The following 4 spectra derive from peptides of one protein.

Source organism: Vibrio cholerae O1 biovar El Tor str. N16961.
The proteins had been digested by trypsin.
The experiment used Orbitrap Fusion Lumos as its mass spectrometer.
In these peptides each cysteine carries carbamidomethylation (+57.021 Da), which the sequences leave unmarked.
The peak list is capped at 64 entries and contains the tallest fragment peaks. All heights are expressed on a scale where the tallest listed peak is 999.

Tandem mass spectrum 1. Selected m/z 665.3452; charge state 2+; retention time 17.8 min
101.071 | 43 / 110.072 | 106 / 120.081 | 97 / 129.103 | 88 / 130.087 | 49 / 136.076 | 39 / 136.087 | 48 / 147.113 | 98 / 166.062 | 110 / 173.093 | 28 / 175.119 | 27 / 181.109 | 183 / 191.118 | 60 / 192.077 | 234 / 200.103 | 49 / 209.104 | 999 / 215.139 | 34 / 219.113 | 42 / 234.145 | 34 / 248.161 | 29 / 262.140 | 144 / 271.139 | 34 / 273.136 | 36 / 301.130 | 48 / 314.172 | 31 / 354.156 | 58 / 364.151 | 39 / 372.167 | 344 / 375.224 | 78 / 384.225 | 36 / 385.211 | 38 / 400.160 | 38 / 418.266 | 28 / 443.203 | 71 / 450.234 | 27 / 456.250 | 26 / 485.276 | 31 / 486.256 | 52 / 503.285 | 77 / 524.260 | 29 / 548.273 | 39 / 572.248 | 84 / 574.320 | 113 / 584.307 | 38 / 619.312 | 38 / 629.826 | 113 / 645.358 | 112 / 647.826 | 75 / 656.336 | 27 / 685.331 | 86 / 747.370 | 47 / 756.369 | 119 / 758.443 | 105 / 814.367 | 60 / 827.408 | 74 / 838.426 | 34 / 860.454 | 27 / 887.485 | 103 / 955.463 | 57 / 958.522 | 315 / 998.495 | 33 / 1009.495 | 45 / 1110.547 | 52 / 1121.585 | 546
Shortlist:
1) AHYAELAAQIDK	high
Fragment assignments: 101.071 [Imm-Q]; 110.072 [Imm-H]; 129.103 [y1-H2O]; 130.087 [y1-NH3]; 136.076 [Imm-Y]; 147.113 [y1]; 181.109 [a2]; 200.103 [internal-AQ]; 209.104 [b2]; 262.140 [y2]; 271.139 [internal-AAQ]; 273.136 [internal-HY-CO]; 301.130 [internal-HY]; 314.172 [internal-AEL]; 354.156 [b3-H2O]; 364.151 [internal-YAE]; 372.167 [b3]; 375.224 [y3]; 384.225 [internal-LAAQ]; 385.211 [internal-AELA]; 443.203 [b4]; 485.276 [y4-H2O]; 486.256 [y4-NH3]; 503.285 [y4]; 572.248 [b5]; 574.320 [y5]; 629.826 [y11++]; 645.358 [y6]; 656.336 [precursor-H2O++]; 685.331 [b6]; 756.369 [b7]; 758.443 [y7]; 827.408 [b8]; 887.485 [y8]; 955.463 [b9]; 958.522 [y9]; 1121.585 [y10]

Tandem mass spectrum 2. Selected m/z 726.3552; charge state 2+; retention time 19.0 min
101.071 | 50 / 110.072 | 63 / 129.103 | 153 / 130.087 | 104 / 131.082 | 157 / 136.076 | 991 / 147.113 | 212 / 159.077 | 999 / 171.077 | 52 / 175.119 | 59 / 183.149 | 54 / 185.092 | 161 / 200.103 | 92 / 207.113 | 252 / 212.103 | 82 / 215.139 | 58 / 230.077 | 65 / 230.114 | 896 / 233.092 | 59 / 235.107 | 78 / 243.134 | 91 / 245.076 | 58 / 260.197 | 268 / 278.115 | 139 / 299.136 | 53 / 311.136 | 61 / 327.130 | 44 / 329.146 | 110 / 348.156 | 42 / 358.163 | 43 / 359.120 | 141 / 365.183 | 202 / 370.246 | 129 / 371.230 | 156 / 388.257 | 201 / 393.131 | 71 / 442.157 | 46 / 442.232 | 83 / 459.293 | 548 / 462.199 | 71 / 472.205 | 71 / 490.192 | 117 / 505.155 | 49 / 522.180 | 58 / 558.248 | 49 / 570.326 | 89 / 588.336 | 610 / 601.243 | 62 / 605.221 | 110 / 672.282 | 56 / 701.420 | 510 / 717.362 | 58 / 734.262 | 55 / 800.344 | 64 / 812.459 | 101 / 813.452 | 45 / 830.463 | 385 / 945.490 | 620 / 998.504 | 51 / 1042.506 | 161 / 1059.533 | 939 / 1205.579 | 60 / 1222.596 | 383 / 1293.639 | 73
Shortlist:
1) TGAYNDEIEAQLK	high
Fragment assignments: 101.071 [Imm-Q]; 129.103 [y1-H2O]; 130.087 [y1-NH3]; 131.082 [a2]; 136.076 [Imm-Y]; 147.113 [y1]; 159.077 [b2]; 200.103 [internal-AQ]; 207.113 [internal-AY-CO]; 212.103 [b3-H2O]; 215.139 [internal-EI-CO]; 230.077 [internal-ND]; 230.114 [b3]; 235.107 [internal-AY]; 243.134 [internal-EI]; 245.076 [internal-DE]; 260.197 [y2]; 278.115 [internal-YN]; 311.136 [internal-EAQ-H2O]; 329.146 [internal-EAQ]; 358.163 [internal-DEI]; 359.120 [internal-NDE]; 370.246 [y3-H2O]; 371.230 [y3-NH3]; 388.257 [y3]; 442.232 [internal-IEAQ]; 459.293 [y4]; 472.205 [internal-NDEI]; 490.192 [b5-NH3]; 522.180 [internal-YNDE]; 570.326 [y5-H2O]; 588.336 [y5]; 605.221 [b6-NH3]; 701.420 [y6]; 734.262 [b7-NH3]; 812.459 [y7-H2O]; 830.463 [y7]; 945.490 [y8]; 1042.506 [y9-NH3]; 1059.533 [y9]; 1205.579 [y10-NH3]; 1222.596 [y10]; 1293.639 [y11]

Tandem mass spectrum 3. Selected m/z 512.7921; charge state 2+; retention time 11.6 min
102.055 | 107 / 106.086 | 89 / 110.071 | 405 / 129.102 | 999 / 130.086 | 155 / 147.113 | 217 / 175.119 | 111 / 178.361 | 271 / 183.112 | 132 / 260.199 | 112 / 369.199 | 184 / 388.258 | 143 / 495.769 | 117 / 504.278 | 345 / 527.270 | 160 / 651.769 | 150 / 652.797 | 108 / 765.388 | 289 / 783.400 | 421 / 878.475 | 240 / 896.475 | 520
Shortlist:
1) KLEEHGALK	high
Fragment assignments: 102.055 [Imm-E]; 110.071 [Imm-H]; 129.102 [y1-H2O]; 130.086 [y1-NH3]; 147.113 [y1]; 260.199 [y2]; 388.258 [y4]; 504.278 [precursor-NH3++]; 765.388 [b7]; 783.400 [y7]; 878.475 [b8]; 896.475 [y8]

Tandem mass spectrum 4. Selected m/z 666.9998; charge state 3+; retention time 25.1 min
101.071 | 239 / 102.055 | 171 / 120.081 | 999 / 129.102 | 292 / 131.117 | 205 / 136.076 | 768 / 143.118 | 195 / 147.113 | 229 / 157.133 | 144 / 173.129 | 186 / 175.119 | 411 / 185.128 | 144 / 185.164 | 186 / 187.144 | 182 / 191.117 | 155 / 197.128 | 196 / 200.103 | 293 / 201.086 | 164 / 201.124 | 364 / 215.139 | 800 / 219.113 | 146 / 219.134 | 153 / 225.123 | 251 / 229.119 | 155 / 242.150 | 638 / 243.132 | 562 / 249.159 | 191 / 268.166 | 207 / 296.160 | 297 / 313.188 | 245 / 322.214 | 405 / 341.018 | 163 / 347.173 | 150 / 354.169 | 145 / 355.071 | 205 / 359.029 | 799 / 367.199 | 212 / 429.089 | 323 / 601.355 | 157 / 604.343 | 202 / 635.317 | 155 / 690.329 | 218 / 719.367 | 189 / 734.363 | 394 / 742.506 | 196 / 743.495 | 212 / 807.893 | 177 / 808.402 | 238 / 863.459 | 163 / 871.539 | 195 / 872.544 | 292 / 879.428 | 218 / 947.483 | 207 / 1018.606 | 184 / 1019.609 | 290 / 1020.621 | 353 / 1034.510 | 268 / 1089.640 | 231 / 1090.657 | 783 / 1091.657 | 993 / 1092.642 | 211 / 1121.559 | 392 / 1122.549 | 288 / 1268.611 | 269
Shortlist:
1) ELAAFAQFSSDLDEATKR	high
Fragment assignments: 101.071 [Imm-Q]; 102.055 [a1]; 120.081 [Imm-F]; 175.119 [y1]; 215.139 [a2]; 225.123 [b2-H2O]; 243.132 [b2]; 296.160 [b3-H2O]; 347.173 [internal-FAQ]; 367.199 [b4-H2O]; 604.343 [y5]; 690.329 [y12-NH3++]; 719.367 [y6]; 734.363 [y13++]; 807.893 [y14++]; 947.483 [y8]; 1034.510 [y9]; 1121.559 [y10]; 1268.611 [y11]

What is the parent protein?
ATP synthase subunit alpha (atpA, Q9KNH3).

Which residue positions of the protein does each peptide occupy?
KLEEHGALK (211-219), ELAAFAQFSSDLDEATKR (402-419), AHYAELAAQIDK (477-488), TGAYNDEIEAQLK (489-501).

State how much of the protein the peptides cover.
52 of 513 amino acid residues (10%).